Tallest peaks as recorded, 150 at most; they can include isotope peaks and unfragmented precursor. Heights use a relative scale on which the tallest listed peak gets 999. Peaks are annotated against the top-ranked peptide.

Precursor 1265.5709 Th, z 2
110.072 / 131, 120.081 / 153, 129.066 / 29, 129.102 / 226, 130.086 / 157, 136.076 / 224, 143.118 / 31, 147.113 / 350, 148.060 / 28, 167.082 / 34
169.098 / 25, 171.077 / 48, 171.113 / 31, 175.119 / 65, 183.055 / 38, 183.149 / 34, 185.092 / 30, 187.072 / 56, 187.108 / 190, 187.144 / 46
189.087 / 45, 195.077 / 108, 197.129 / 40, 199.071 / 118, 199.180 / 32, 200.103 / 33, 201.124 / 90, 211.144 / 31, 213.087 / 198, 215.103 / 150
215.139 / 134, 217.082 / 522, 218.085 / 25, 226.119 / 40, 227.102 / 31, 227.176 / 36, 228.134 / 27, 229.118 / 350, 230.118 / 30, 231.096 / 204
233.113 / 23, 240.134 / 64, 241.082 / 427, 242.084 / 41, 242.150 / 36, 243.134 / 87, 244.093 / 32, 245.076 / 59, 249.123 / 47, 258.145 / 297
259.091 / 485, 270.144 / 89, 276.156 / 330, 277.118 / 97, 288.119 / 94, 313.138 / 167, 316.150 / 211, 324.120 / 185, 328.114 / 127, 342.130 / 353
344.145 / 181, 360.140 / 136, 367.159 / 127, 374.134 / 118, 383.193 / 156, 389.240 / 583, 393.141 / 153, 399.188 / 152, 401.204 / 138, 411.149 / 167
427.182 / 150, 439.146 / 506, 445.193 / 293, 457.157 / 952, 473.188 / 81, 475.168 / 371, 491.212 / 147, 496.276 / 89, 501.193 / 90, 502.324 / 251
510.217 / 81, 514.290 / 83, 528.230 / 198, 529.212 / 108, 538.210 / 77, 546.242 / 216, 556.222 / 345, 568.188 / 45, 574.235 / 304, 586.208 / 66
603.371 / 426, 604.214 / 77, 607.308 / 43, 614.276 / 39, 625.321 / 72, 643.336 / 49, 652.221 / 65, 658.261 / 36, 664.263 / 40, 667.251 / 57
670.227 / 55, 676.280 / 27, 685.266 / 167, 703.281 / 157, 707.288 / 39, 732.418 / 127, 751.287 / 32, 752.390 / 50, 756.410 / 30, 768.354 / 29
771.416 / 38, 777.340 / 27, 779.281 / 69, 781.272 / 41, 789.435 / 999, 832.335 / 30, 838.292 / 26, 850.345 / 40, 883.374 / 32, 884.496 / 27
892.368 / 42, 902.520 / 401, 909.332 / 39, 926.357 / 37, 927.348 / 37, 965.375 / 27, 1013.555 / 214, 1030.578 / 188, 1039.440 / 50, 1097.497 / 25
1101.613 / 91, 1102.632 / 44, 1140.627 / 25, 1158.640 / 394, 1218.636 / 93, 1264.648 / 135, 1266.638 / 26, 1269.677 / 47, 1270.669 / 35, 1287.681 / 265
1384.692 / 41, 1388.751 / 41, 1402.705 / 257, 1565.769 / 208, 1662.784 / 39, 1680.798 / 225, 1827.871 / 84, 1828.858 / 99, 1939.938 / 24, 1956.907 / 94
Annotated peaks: 147.113 is y1 +K; 276.156 is y2 +E; 389.240 is y3 +L; 502.324 is y4 +I; 603.371 is y5 +T; 732.418 is y6 +E; 789.435 is y7 +G; 902.520 is y8 +I; 1030.578 is y9 +Q; 1101.613 is y10 +A; 1158.640 is y11 +G; 1287.681 is y12 +E; 1402.705 is y13 +D; 1565.769 is y14 +Y; 1680.798 is y15 +D; 1827.871 is y16 +F; 1956.907 is y17 +E; 259.091 is b2 +EE; 360.140 is b3 +T; 475.168 is b4 +D; 574.235 is b5 +V; 703.281 is b6 +E; 850.345 is b7 +F; 965.375 is b8 +D; 129.102 is y1-H2O; 130.086 is y1-NH3; 258.145 is y2-H2O; 1013.555 is y9-NH3; 1140.627 is y11-H2O; 1269.677 is y12-H2O; 1384.692 is y13-H2O; 1662.784 is y15-H2O; 241.082 is b2-H2O; 342.130 is b3-H2O; 457.157 is b4-H2O; 556.222 is b5-H2O; 685.266 is b6-H2O; 832.335 is b7-H2O; 231.096 is a2; 546.242 is a5; 129.066 is internal GA; 143.118 is internal IG-CO; 171.113 is internal IG; 187.072 is internal EG; 187.108 is internal DV-CO; 187.144 is internal TI-CO; 189.087 is internal TD-CO; 197.129 is internal TI-H2O; 199.071 is internal TD-H2O; 199.180 is internal IL-CO; 200.103 is internal AQ; 201.124 is internal VE-CO; 215.103 is internal DV; 215.139 is internal TI; 217.082 is internal TD; 227.176 is internal IL; 229.118 is internal VE; 242.150 is internal QI; 243.134 is internal LE; 245.076 is internal DE; 249.123 is internal EF-CO; 277.118 is internal EF; 288.119 is internal GET; 316.150 is internal TDV; 344.145 is internal DVE; 401.204 is internal IGET; 445.193 is internal ETDV; 491.212 is internal DVEF; 120.081 is Imm-F; 136.076 is Imm-Y; 218.085 is internal TD isotope; 242.084 is b2-H2O isotope
ID: EETDVEFDYDEGAQIGETILEK
Assignment confidence: 99%
Modified residues: none | Molecular formula: C109H164N24O45 | Calculated mass: 2529.1282 Da | Mass error: -0.4 ppm | Bonds covered: 20 of 21 | Precursor neutral mass: 2529.127 Da | Residues whose order the peaks leave open: none

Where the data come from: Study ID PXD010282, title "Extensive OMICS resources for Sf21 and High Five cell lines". Organisms in this study: Spodoptera frugiperda and Trichoplusia ni. Conditions of this sample: strain: Sf21; material: cells; extract: tryptic peptides, high pH reversed-phase prefractionated; method: MaxQuant Andromeda peak list, HCD FTMS. Peptides were produced with trypsin as the protease. Fragments with a clear isotope pattern were recalculated as singly charged ions.